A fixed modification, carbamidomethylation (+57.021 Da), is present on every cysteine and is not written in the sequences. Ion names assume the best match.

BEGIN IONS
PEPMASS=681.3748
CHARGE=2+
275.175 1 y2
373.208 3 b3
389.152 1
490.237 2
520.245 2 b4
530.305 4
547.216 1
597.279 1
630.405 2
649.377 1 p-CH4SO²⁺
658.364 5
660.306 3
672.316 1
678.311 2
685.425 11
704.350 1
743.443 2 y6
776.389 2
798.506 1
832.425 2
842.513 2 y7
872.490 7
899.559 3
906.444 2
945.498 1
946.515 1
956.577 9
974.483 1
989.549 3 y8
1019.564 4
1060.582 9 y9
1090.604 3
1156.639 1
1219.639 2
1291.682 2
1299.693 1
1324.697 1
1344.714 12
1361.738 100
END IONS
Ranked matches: {"TK[Lactyl]AM[Oxidation]VNLQIQK": "uncertain, 40%"}

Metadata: The sample derives from Mus musculus. The sample: material: kidney. Protease for the digest: trypsin. Instrument = timsTOF Pro. Where isotope peaks gave a fragment's charge, it was converted to its singly charged m/z.